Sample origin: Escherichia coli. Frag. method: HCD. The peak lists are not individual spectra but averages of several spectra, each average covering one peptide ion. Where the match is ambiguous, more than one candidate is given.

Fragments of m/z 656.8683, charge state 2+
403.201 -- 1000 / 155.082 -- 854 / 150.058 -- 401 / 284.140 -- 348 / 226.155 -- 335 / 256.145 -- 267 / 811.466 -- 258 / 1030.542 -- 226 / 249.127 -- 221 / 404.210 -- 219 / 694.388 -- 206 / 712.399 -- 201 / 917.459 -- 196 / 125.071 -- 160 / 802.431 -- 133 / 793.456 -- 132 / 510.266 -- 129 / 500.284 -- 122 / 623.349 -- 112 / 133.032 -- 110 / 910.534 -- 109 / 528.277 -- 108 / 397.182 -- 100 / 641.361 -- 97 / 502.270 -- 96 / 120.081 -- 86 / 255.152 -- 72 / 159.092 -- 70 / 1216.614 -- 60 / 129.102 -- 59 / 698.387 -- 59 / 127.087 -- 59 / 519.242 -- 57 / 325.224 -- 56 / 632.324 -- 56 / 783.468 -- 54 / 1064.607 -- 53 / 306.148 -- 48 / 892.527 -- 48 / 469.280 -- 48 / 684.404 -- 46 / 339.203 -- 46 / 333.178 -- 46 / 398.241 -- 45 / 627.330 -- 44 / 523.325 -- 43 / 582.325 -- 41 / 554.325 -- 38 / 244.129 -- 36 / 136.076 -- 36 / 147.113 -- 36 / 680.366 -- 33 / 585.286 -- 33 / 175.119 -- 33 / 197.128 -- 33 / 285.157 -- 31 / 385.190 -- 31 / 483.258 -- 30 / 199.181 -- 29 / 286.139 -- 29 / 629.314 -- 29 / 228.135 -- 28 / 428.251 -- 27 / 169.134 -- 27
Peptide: SGVGGGILAVVPGVM
Confidence: very strong, 99%
Lower-ranked matches: none close
Mods: none
Elemental formula: C58H101N15O17S
Backbone bonds with an ion: 9 of 14
Source protein: Glutaminase 1 (glsA1, P77454)
Stretches of unproven order: S1-V3, G4-I7
Fragment matches:
150.058 → y1
249.127 → y2
306.148 → y3
403.201 → y4
502.270 → y5
244.129 → b3
528.277 → b7
641.361 → b8
712.399 → b9
811.466 → b10
910.534 → b11
1064.607 → b13
385.190 → y4-H2O
397.182 → b6-H2O
510.266 → b7-H2O
623.349 → b8-H2O
694.388 → b9-H2O
793.456 → b10-H2O
892.527 → b11-H2O
500.284 → a7
684.404 → a9
783.468 → a10
127.087 → internal PG-CO
155.082 → internal PG
169.134 → internal VP-CO
197.128 → internal VP
228.135 → internal GGI
285.157 → internal GGGI
404.210 → y4 isotope